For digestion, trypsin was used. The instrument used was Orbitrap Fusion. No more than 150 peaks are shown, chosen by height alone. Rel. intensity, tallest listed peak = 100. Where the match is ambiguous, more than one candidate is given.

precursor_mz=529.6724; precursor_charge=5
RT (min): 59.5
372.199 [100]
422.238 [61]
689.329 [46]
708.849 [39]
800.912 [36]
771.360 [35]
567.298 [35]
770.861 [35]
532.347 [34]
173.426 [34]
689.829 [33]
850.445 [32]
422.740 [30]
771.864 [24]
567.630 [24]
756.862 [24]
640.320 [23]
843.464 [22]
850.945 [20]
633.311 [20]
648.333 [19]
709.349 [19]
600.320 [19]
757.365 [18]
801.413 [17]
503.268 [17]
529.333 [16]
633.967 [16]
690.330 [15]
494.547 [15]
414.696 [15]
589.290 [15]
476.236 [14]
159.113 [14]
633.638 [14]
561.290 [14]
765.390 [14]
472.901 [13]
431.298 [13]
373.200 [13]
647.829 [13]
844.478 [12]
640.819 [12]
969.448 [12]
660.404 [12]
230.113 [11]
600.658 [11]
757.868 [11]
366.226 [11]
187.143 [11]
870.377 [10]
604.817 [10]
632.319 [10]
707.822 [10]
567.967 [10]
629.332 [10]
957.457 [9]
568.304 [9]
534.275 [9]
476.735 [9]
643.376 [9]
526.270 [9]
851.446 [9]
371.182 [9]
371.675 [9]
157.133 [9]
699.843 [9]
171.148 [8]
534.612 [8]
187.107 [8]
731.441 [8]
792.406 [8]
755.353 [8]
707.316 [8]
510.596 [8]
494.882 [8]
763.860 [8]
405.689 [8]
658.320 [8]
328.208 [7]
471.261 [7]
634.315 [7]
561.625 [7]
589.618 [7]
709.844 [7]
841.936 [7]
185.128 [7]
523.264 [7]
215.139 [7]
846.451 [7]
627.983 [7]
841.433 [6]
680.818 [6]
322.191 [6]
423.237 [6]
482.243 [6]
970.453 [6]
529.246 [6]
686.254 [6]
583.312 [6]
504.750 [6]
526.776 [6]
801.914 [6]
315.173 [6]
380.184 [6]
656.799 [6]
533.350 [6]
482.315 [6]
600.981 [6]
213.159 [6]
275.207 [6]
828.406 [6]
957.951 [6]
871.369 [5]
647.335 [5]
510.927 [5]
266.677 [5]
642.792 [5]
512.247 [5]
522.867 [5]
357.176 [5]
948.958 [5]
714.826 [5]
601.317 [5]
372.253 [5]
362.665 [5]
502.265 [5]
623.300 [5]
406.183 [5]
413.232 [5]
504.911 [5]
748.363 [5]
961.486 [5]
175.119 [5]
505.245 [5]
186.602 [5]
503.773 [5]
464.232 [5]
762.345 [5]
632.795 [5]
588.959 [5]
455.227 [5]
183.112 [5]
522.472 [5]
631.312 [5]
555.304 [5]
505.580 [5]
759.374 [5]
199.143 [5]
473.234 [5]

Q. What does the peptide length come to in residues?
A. Peptide length = 25 residues.

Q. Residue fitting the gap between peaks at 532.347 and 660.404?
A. The observed gap, 128.057, agrees with the residue mass of glutamine (Q), 128.059.

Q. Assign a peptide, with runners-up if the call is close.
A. TQKGENTSVVAIHGNFDDAQTGVKK
Conf.: very high, 99%
Not ruled out: -

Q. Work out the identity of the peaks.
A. 275.207 is y2, 431.298 is y4, 532.347 is y5, 266.677 is y5^2, 660.404 is y6, 731.441 is y7, 366.226 is y7^2, 961.486 is y9, 640.320 is y12^2, 708.849 is y13^2, 472.901 is y13^3, 765.390 is y14^2, 510.596 is y14^3, 800.912 is y15^2, 534.275 is y15^3, 850.445 is y16^2, 567.298 is y16^3, 600.320 is y17^3, 629.332 is y18^3, 230.113 is b2, 658.320 is b6, 380.184 is b7^2, 957.457 is b18^2, 643.376 is y6-NH3, 322.191 is y6-NH3^2, 631.312 is y12-H2O^2, 699.843 is y13-H2O^2, 841.433 is y16-H2O^2, 371.182 is b7-H2O^2, 371.675 is b7-NH3^2, 414.696 is b8-H2O^2, 464.232 is b9-H2O^2, 526.270 is parent-NH3^5, 473.234 is y13^3+i, 510.927 is y14^3+i, 533.350 is y5+i, 534.612 is y15^3+i, 567.630 is y16^3+i, 567.967 is y16^3+2i, 568.304 is y16^3+3i, 600.658 is y17^3+i, 640.819 is y12^2+i, 709.349 is y13^2+i, 801.413 is y15^2+i, 801.914 is y15^2+2i, 841.936 is y16-H2O^2+i, 850.945 is y16^2+i, 851.446 is y16^2+2i, 957.951 is b18^2+i

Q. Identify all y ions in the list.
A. y2, y4, y5, y6, y7, y9, y12, y13, y14, y15, y16, y17 and y18.

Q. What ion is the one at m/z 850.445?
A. m/z 850.445 represents y16^2, namely the last 16 residues (VAIHGNFDDAQTGVKK), charge 2+.

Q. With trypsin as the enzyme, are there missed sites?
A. 2 (after K3 and K24).